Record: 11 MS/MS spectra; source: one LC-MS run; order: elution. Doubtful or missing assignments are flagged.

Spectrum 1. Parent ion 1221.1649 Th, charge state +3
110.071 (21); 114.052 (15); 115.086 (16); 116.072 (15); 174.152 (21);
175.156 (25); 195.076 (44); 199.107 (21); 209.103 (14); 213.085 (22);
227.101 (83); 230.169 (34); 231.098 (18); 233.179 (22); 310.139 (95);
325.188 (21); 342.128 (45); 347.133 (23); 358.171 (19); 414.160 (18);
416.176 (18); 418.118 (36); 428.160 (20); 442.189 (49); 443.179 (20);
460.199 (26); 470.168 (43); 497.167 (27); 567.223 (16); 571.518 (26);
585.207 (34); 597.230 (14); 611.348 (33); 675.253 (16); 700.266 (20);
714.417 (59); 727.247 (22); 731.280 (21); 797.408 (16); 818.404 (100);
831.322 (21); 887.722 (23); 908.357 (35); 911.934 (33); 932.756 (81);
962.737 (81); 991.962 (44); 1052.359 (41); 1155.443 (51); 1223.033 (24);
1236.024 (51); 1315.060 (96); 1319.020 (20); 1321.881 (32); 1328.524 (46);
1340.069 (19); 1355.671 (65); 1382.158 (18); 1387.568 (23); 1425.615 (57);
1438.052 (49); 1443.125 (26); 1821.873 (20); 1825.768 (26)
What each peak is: 497.17 b4-H2O | 611.35 y2 | 797.41 y4 | 911.93 y10++ | 991.96 y11++ | 1223.03 y16++ | 1315.06 y18++
Proposed sequence: [+42.0106]-MDPETC[+57.0215]PC[+57.0215]PSGGSC[+57.0215]TC[+57.0215]ADSC[+57.0215]K[+304.2071]C[+57.0215]EGC[+57.0215]K[+304.2071] [0.60] / other [0.40]
Precursor neutral mass: 3660.473 Da

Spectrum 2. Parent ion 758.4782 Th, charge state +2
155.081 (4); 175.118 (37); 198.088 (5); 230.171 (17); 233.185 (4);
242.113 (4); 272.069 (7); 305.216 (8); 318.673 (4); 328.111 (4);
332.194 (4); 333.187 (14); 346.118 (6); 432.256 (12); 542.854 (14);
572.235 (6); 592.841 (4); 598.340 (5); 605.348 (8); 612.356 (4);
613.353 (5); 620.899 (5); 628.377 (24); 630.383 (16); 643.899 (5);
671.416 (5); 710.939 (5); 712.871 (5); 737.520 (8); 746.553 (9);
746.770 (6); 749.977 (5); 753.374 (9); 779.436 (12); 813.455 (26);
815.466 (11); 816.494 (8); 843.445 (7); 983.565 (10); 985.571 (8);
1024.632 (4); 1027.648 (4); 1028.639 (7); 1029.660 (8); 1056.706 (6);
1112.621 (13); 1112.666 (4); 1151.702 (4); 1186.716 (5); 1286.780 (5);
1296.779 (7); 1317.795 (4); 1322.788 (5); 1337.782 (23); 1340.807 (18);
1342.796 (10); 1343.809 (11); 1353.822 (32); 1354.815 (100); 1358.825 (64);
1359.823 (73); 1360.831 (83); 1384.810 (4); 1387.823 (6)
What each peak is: 175.12 y1 | 305.22 cleaved tag | 333.19 y3 | 432.26 y4 | 542.85 b4++ | 620.90 b6++ | 671.42 b7++ | 737.52 b1 | 779.44 y7
Proposed sequence: [+304.2071]-K[+304.2071]FSIVGTR [0.55] / other [0.45]
Precursor neutral mass: 1514.942 Da

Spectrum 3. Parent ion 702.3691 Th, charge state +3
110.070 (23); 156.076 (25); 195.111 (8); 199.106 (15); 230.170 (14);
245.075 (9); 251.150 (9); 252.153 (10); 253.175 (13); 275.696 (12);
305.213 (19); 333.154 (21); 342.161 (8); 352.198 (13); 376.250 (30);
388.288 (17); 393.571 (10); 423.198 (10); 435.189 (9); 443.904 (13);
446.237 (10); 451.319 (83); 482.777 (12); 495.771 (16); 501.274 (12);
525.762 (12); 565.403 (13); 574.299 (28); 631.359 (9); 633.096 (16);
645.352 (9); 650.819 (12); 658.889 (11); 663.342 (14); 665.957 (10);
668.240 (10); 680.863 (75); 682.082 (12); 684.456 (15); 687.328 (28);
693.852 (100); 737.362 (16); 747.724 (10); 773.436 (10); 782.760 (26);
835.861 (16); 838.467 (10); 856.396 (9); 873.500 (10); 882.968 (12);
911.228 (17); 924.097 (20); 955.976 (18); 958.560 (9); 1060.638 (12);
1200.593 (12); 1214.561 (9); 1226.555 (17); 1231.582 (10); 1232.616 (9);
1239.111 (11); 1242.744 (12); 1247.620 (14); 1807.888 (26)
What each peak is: none made
Proposed sequence: unidentified
Precursor neutral mass: 2104.085 Da

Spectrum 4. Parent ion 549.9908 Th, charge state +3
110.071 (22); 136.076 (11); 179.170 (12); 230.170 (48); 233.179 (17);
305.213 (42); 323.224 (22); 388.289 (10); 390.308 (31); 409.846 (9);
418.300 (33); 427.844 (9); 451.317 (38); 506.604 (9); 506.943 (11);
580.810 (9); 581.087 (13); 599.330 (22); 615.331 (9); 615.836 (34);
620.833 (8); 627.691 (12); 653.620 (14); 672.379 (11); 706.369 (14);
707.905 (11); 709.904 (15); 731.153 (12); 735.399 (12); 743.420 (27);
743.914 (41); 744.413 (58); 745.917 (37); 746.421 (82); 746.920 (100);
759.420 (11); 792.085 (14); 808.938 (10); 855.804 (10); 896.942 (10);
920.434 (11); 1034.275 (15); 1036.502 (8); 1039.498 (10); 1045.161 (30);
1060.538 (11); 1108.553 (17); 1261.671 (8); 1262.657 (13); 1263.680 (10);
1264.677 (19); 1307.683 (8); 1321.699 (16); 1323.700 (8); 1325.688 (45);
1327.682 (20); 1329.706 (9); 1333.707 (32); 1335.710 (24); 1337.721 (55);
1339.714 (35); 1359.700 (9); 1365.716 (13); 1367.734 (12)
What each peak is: none made
Proposed sequence: unassigned
Precursor neutral mass: 1646.951 Da

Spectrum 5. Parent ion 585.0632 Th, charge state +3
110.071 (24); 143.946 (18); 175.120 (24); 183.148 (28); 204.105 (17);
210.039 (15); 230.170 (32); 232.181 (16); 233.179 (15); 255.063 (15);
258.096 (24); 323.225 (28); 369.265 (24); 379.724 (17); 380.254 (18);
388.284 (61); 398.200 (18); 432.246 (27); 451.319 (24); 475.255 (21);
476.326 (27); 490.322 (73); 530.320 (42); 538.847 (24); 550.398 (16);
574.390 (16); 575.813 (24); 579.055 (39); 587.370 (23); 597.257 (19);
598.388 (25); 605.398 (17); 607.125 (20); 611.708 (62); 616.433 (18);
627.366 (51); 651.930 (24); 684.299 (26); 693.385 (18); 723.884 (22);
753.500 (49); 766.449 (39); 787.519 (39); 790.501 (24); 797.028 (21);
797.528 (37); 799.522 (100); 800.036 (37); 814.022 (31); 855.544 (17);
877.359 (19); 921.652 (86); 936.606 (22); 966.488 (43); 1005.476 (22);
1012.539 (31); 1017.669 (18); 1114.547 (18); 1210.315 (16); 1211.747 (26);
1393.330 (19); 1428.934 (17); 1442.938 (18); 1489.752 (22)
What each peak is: none made
Proposed sequence: no reliable match
Precursor neutral mass: 1752.168 Da

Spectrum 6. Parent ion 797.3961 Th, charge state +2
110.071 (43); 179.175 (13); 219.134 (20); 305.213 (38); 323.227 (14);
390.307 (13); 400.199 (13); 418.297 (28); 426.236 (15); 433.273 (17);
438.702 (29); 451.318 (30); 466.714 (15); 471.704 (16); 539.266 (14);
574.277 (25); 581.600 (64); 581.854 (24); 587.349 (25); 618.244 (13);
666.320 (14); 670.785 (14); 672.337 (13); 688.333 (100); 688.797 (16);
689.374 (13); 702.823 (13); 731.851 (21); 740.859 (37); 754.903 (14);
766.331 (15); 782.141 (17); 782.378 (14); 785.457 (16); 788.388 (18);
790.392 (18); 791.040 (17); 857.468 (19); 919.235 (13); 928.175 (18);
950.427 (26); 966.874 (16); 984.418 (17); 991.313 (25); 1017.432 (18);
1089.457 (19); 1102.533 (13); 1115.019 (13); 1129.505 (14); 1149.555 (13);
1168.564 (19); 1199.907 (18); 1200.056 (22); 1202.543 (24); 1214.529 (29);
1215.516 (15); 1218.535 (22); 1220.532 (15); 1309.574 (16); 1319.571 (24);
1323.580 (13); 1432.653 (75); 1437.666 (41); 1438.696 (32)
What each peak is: none made
Proposed sequence: no peptide assigned
Precursor neutral mass: 1592.778 Da

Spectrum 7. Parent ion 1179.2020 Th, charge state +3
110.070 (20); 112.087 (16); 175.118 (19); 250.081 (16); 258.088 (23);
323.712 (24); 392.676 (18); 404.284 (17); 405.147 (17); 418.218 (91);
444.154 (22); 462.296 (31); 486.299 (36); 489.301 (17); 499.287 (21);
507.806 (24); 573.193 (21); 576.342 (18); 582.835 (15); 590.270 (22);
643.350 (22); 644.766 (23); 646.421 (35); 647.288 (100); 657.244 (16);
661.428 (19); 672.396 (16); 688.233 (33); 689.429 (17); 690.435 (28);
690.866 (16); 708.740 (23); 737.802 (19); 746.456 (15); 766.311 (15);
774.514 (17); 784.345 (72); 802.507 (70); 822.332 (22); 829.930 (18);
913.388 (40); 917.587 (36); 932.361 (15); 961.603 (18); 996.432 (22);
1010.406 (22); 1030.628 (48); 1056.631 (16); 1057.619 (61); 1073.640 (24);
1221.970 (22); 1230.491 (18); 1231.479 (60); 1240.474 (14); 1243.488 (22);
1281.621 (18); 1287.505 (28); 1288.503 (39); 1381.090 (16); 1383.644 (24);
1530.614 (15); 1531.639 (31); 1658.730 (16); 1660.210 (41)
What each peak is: none made
Proposed sequence: none found
Precursor neutral mass: 3534.584 Da

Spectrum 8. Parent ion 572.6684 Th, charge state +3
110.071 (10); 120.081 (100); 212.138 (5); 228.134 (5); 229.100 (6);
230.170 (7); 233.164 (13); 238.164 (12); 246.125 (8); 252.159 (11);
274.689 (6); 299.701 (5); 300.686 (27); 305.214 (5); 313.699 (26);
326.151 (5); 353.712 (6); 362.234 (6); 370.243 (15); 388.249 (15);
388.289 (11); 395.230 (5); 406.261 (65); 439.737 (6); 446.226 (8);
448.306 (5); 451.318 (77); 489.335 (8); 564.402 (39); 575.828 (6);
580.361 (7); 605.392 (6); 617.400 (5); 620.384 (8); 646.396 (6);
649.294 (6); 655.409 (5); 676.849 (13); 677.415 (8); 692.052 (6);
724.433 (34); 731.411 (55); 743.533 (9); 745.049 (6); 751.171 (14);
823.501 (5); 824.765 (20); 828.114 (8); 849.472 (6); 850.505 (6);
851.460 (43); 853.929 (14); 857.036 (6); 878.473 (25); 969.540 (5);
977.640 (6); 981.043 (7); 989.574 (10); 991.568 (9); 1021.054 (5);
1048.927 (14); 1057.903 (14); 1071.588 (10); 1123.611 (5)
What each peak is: none made
Proposed sequence: unidentified
Precursor neutral mass: 1714.983 Da

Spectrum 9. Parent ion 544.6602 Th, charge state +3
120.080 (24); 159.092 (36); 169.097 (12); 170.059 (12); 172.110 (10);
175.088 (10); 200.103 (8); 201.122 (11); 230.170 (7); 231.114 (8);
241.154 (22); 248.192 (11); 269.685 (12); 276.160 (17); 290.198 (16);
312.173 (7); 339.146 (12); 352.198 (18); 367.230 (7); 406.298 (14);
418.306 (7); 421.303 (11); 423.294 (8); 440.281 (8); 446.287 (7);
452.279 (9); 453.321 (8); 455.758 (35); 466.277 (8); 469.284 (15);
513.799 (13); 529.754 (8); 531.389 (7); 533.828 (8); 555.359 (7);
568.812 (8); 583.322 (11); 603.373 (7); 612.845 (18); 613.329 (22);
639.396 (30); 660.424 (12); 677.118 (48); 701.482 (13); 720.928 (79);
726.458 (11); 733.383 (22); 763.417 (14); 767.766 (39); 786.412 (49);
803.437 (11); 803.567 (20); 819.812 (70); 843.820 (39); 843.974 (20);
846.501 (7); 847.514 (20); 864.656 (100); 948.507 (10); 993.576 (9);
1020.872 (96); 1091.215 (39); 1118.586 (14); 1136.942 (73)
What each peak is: 120.08 imm(F) | 159.09 imm(W) | 269.69 y2++ | 418.31 b1 | 531.39 b2 | 639.40 y3 | 660.42 b3 | 846.50 b4 | 993.58 b5
Proposed sequence: [+304.2071]-IIEWFTSK[+304.2071] [0.55] / other [0.45]
Precursor neutral mass: 1630.959 Da

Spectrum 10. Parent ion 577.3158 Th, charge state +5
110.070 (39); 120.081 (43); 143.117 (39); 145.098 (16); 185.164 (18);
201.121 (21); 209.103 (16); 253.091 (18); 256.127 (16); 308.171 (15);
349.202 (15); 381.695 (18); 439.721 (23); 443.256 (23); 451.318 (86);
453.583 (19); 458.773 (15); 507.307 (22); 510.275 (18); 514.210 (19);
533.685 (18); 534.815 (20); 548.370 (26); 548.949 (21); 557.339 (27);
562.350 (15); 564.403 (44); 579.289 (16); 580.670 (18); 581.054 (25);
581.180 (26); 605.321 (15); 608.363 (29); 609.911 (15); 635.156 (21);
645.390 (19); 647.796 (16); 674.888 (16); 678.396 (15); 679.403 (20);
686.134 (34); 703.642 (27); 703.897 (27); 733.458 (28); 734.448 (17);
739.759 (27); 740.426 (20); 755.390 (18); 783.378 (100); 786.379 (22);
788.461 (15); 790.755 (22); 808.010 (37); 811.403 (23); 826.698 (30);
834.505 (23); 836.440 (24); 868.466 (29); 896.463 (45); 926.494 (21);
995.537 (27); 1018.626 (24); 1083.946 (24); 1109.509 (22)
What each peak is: none made
Proposed sequence: unidentified
Precursor neutral mass: 2881.543 Da

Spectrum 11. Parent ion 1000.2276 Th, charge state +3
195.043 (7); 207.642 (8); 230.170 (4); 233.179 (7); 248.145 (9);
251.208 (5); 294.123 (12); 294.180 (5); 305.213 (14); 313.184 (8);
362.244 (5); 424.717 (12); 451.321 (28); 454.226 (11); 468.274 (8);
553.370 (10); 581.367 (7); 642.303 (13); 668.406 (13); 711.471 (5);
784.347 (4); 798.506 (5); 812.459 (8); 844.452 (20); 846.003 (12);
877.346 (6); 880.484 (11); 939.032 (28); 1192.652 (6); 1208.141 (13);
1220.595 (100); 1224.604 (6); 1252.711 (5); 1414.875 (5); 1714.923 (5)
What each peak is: none made
Proposed sequence: no reliable match
Precursor neutral mass: 2997.661 Da

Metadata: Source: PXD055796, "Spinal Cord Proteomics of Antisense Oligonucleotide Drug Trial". Organism(s): Homo sapiens. The sample: run type: fraction series; material: spinal cord tissue; extract: high-pH reversed-phase peptide fraction; fraction: 43. The sample was digested using trypsin. The instrument in this experiment was Orbitrap Astral; ions were fragmented by HCD.